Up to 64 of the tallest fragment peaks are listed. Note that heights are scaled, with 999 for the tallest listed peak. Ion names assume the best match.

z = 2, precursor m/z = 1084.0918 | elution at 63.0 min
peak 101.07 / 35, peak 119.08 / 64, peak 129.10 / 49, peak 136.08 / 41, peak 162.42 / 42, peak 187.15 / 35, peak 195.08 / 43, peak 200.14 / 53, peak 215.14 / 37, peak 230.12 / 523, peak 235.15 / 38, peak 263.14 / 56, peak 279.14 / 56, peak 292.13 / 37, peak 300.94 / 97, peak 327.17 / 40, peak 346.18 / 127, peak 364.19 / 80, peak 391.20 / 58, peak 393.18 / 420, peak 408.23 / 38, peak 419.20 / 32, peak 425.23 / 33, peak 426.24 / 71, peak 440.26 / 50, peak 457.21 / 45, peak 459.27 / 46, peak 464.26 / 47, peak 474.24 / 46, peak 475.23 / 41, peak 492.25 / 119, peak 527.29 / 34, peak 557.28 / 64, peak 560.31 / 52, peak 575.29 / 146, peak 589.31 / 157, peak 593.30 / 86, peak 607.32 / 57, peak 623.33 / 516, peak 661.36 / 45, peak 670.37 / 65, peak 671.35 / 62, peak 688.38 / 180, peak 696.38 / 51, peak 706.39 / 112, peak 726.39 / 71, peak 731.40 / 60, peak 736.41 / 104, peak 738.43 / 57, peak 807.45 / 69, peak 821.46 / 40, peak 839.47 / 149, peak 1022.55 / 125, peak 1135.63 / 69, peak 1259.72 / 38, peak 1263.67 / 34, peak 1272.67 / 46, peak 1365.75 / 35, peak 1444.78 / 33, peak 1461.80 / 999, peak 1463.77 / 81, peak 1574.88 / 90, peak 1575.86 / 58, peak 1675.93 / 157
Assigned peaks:
y(3) +FMK: 425.23
y(5) +PT: 623.33
y(6) +L: 736.41
y(7) +A: 807.45
y(9) +SQ: 1022.55
y(10) +I: 1135.63
y(13) +PTQ: 1461.80
y(13)^2: 731.40
y(14) +L: 1574.88
y(15) +T: 1675.93
b(2) +TQ: 230.12
b(3) +Y: 393.18
b(4) +V: 492.25
b(5) +T: 593.30
b(6) +L: 706.39
y(1)-H2O: 129.10
y(13)-NH3: 1444.78
b(4)-H2O: 474.24
b(4)-NH3: 475.23
b(5)-H2O: 575.29
b(6)-H2O: 688.38
a(4): 464.26
internal-TL-CO: 187.15
internal-TL: 215.14
internal-YV-CO: 235.15
internal-YV: 263.14
internal-QY: 292.13
internal-PTQ: 327.17
internal-PTF: 346.18
internal-YVT: 364.19
internal-QYV: 391.20
internal-LPTQ: 440.26
internal-LPTF: 459.27
internal-PTQIS: 527.29
imm(Q): 101.07
imm(Y): 136.08
Hits:
* TQYVTLPTQISQALPTFMK (secure)
Modifications: none
Monoisotopic mass: 2166.1395 Da
Precursor mass error: +13.6 ppm
Intensity explained: 74%
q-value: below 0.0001
Source protein: ADP-dependent (S)-NAD(P)H-hydrate dehydratase (nnrD, A0AB35G0Z7)

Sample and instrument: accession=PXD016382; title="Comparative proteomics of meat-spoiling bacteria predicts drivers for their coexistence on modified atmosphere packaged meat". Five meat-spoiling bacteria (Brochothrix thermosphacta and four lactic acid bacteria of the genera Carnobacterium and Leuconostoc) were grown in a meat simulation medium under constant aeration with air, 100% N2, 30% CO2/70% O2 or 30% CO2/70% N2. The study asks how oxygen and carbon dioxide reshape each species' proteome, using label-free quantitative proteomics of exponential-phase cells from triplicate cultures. Sample conditions: material: bacterial cells; medium: meat simulation medium; time: exponential growth phase. Digestion protease: trypsin. Which instrument and fragmentation? Q Exactive HF-X and HCD.